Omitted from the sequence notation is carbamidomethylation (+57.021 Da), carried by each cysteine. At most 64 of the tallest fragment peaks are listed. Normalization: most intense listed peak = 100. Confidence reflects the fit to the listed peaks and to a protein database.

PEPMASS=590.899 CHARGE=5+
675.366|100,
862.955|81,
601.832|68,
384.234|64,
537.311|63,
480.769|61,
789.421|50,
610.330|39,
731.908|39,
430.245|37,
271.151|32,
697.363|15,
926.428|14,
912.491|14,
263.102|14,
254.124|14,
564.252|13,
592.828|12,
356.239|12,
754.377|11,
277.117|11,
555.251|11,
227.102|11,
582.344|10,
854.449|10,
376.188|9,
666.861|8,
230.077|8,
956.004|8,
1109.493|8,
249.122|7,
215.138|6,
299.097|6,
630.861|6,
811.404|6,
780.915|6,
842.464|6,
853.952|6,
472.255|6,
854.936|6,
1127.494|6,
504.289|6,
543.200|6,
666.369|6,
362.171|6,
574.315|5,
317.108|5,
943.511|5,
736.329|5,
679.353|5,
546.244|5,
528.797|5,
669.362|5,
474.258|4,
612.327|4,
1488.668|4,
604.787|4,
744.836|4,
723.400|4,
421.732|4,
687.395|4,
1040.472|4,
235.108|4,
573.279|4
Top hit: NRIPESGGDNSVFDIFELTGAARKGSGR (99%)
Mods: none
Chemical formula: C125H200N40O43
Calculated mass: 2949.4693 Da
Matched intensity: 93%
Bonds covered: 18 of 27
Protein: Thrombospondin-1 (THBS1, P07996)
Species: Homo sapiens
Neutral mass: 2949.459 Da
Order not fixed by the main ion series: N1-R2, P4-E5, G20-R23, K24-R28
Assigned peaks: 504.29 = y5; 430.25 = y9++; 480.77 = y10++; 537.31 = y11++; 601.83 = y12++; 675.37 = y13++; 731.91 = y14++; 789.42 = y15++; 862.96 = y16++; 912.49 = y17++; 956.00 = y18++; 271.15 = b2; 384.23 = b3; 610.33 = b5; 697.36 = b6; 754.38 = b7; 811.40 = b8; 926.43 = b9; 1040.47 = b10; 564.25 = b11++; 1488.67 = b14; 744.84 = b14++; 842.46 = y9-NH3; 421.73 = y9-NH3++; 943.51 = y10-NH3; 472.26 = y10-NH3++; 528.80 = y11-NH3++; 592.83 = y12-H2O++; 723.40 = y14-NH3++; 780.92 = y15-NH3++; 853.95 = y16-H2O++; 854.45 = y16-NH3++; 254.12 = b2-NH3; 679.35 = b6-H2O; 1109.49 = b11-H2O; 555.25 = b11-H2O++; 604.79 = b12-H2O++; 736.33 = b14-NH3++; 356.24 = a3; 669.36 = a6; 215.14 = internal-LT; 227.10 = internal-PE; 230.08 = internal-DN; 235.11 = internal-FD-CO; 249.12 = internal-FE-CO; 263.10 = internal-FD; 277.12 = internal-FE; 299.10 = internal-DNS-H2O; 317.11 = internal-DNS; 362.17 = internal-VFD; 376.19 = internal-FDI; 543.20 = internal-PESGGD

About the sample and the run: Material from Homo sapiens was analysed. Recorded for this sample: clinical group: rheumatoid arthritis; material: CD14+ monocytes; method: LC-MS/MS Q Exactive. Which fragmentation method? HCD.